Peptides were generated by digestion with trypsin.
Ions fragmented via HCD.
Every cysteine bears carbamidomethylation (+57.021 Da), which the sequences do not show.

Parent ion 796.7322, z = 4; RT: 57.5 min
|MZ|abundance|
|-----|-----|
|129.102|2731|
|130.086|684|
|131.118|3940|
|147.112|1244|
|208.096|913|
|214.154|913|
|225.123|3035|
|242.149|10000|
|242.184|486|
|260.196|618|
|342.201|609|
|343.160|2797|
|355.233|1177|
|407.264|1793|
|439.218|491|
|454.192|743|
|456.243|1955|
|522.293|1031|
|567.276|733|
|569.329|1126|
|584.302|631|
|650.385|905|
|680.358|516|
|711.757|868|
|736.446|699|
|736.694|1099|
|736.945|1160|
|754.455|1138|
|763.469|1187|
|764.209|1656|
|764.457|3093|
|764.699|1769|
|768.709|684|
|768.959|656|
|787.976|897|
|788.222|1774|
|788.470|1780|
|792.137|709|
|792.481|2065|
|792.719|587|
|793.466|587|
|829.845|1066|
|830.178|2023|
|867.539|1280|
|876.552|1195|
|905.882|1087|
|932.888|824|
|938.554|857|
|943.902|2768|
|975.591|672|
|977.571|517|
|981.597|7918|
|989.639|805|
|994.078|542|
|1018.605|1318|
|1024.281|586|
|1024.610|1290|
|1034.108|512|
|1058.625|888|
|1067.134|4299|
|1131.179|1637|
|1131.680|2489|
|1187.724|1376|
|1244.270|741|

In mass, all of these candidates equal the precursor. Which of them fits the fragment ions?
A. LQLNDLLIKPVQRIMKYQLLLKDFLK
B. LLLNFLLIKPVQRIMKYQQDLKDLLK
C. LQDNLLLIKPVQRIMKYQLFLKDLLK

A
For the b and y ions, the match counts are 25 for A, 4 for B and 20 for C.

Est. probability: 99%
Matched peaks:
mz,ion
129.102,y(1)-H2O
130.086,y(1)-NH3
147.112,y(1)
214.154,a(2)
225.123,b(2)-NH3
242.149,b(2)
242.184,y(2)-H2O
260.196,y(2)
342.201,internal DLL
343.160,internal LND
355.233,b(3)
407.264,y(3)
456.243,internal LNDL
522.293,y(4)
567.276,b(5)-NH3
584.302,b(5)
650.385,y(5)
680.358,b(6)-NH3
711.757,y(17) 3+
736.446,y(24) 4+
736.694,y(24) 4+ isotope
736.945,y(24) 4+ 2nd isotope
754.455,y(18) 3+
763.469,y(6)
792.481,p-NH3 4+
829.845,y(20) 3+
830.178,y(20) 3+ isotope
867.539,y(21) 3+
876.552,y(7)
905.882,y(22) 3+
943.902,y(23) 3+
981.597,y(24) 3+
989.639,y(8)
1018.605,y(16) 2+
1024.281,y(25) 3+
1024.610,y(25) 3+ isotope
1034.108,b(17) 2+
1058.625,y(17)-NH3 2+
1067.134,y(17) 2+
1131.179,y(18) 2+
1131.680,b(10)-NH3
1187.724,y(19) 2+
1244.270,y(20) 2+